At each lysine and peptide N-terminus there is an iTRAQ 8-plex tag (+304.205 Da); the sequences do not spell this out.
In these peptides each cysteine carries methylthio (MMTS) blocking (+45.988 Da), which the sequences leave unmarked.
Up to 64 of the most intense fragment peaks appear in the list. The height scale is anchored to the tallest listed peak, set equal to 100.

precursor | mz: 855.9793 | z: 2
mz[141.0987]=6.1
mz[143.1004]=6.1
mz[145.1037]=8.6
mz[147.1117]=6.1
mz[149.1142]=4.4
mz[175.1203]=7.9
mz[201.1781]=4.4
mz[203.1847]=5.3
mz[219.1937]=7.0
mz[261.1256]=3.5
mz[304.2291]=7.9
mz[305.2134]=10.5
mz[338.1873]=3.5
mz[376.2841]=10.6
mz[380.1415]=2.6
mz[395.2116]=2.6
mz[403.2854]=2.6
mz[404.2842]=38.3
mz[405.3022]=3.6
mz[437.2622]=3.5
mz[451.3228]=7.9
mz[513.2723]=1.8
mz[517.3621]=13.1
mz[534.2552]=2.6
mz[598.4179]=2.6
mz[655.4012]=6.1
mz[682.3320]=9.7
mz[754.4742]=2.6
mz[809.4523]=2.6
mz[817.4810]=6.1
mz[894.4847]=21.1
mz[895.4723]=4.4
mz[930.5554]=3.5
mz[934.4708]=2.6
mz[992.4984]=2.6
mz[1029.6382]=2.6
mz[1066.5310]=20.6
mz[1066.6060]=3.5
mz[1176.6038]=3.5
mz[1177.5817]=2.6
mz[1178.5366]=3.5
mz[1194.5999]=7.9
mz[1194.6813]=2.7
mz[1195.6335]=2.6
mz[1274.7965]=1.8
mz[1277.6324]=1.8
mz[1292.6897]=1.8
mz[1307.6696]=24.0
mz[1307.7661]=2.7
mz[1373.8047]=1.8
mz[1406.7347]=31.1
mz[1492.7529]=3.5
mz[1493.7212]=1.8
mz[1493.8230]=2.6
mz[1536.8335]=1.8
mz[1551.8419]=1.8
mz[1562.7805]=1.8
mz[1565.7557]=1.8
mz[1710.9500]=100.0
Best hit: VLQGDLVMNVYR
Confidence: 99%
Other contenders: nothing close
PTMs: only the fixed ones | Error: -0.0 ppm | Matched intensity: 62% | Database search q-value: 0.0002 | Species: Homo sapiens
Peaks accounted for:
mz,ion
175.1203,y1
305.2134,intact tag
338.1873,y2
376.2841,a1
404.2842,b1
517.3621,b2
682.3320,y5
817.4810,b5
894.4847,y7
930.5554,b6
992.4984,y8-NH3
1029.6382,b7
1066.5310,y9
1176.6038,y10-H2O
1177.5817,y10-NH3
1194.5999,y10
1307.6696,y11
1536.8335,b11
1710.9500,p

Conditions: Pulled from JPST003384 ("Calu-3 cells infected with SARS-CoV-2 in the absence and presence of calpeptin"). Species of origin: Homo sapiens. The sample: strain: Calu-3; material: cells. Protein cleavage by trypsin. Instrument: TripleTOF 5600.